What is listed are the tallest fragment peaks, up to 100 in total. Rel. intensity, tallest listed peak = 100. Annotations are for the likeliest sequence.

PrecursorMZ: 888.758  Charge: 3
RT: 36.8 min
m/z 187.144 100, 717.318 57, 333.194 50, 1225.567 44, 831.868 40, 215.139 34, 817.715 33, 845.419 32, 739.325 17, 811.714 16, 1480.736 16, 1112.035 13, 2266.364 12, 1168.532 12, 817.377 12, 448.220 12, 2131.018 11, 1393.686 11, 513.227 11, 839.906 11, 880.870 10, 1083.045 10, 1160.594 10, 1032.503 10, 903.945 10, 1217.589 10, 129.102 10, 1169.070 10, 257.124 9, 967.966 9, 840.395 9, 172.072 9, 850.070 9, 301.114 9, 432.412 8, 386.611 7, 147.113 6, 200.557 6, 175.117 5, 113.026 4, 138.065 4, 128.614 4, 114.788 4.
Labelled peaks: {"147.113": "y(1) +K", "333.194": "y(2) +W", "448.220": "y(3) +D", "717.318": "y(6) +PGD", "845.419": "y(7) +K", "1160.594": "y(10) +TTI", "839.906": "y(15) 2+", "903.945": "y(16) 2+ +Q", "967.966": "y(17) 2+ +Q", "1168.532": "y(21) 2+", "1225.567": "y(22) 2+ +N", "817.377": "y(22) 3+", "215.139": "b(2) +TI", "129.102": "y(1)-H2O", "840.395": "b(8)-H2O", "187.144": "a(2)", "257.124": "int. QQ"}
Match: TINN[+0.9840]GTQQQAQSMTTTIKPGDDWK (70%); alternatively TINNGTQ[+0.9840]QQAQSMTTTIKPGDDWK (15%)
From protein: Probable ATP-dependent RNA helicase DDX6 (DDX6, P26196)
Organism: Homo sapiens
Precursor neutral mass: 2663.252 Da

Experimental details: The sample was obtained from Homo sapiens. Which fragmentation method? HCD.